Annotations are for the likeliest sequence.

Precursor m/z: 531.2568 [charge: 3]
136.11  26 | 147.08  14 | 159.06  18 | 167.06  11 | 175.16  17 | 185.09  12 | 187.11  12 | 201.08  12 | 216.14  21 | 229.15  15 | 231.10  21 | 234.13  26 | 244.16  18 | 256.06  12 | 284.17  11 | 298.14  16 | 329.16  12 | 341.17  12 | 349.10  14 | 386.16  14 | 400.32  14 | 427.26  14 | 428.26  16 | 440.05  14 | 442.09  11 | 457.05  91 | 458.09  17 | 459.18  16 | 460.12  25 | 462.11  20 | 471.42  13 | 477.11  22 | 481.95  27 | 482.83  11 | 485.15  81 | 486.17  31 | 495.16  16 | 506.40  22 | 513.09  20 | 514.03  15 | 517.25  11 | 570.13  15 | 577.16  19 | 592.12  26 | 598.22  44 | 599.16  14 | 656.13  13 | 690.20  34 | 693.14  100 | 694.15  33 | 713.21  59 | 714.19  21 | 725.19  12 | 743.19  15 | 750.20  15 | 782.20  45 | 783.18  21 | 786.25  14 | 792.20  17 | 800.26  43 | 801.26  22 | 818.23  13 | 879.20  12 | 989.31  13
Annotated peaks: [(693.14, "y_6"), (485.15, "b_4"), (713.21, "b_6"), (598.22, "b_5"), (800.26, "b_7"), (690.20, "y_13²⁺"), (694.15, "y_6+i"), (486.17, "b_4+i"), (592.12, "y_5"), (234.13, "y_2 or b_4-H2O²⁺"), (460.12, "y_4-NH3"), (477.11, "y_4"), (801.26, "b_7+i"), (714.19, "b_6+i"), (792.20, "y_7"), (175.16, "y_3²⁺"), (386.16, "b_3"), (599.16, "b_5+i"), (147.08, "y_1"), (440.05, "y_8²⁺"), (349.10, "y_3"), (879.20, "y_8"), (329.16, "b_2")]
ID: (cam)-RDGVLDSVTDQDSK (likely); or RD(cam)GVLDSVTDQDSK (long shot)
Observed mass: 1590.749 Da

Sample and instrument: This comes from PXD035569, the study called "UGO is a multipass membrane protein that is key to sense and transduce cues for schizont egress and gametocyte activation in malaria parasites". Species: Plasmodium berghei ANKA. Sample conditions: strain: ANKA; material: purified gametocytes; extract: co-immunoprecipitation, on-bead trypsin digest. Digestion of the proteins employed trypsin. Run on Orbitrap Fusion Lumos. The fragment scans are low resolution (about ±0.5 m/z).